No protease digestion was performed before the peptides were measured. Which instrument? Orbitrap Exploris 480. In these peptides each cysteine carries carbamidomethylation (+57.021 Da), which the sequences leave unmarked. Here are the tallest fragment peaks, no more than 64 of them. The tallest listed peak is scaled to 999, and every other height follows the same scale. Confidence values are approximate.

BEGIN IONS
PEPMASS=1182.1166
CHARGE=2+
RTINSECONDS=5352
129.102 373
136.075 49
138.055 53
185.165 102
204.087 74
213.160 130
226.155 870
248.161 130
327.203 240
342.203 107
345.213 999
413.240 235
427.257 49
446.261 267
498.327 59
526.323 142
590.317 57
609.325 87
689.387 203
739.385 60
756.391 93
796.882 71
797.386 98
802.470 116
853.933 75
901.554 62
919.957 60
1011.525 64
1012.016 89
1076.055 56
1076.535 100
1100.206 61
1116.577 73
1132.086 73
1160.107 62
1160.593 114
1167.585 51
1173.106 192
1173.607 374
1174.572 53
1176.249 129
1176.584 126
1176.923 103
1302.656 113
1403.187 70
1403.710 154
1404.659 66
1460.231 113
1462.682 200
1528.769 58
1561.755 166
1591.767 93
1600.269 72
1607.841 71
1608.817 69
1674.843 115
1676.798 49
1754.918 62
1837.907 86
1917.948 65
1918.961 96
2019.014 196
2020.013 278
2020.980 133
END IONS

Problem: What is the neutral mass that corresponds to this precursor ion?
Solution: Mass (neutral) 2362.219 Da, computed as (m/z − 1.00728) × 2.

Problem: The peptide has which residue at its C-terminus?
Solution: T = threonine.

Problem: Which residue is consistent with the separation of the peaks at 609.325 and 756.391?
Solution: A gap of 147.066 fits phenylalanine (F), residue mass 147.068.

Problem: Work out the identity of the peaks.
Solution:
- y3, 345.213
- internal PK, 226.155
- precursor-NH3^2, 1173.607
- b17 13C, 2020.013
- y4, 446.261
- y3-H2O, 327.203
- b4, 413.240
- b6, 689.387
- y12, 1462.682
- b17, 2019.014
- precursor-H2O^2, 1173.106
- y13, 1561.755
- b12, 1403.710
- b5, 526.323
- b2, 213.160
- y2, 248.161
- b7, 802.470
- y14, 1674.843
- y11, 1302.656
- b3, 342.203
- a2, 185.165
- b16 13C, 1918.961
- y6, 756.391
- y5, 609.325
- y15, 1837.907
- y9, 1116.577
- b14, 1607.841
- b16, 1917.948
- y17^2, 1011.525
- b15, 1754.918
- b8, 901.554
- a5, 498.327
- imm(Y), 136.075

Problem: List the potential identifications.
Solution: LVEALYLVCGERGFFYTPKT (high, 99%)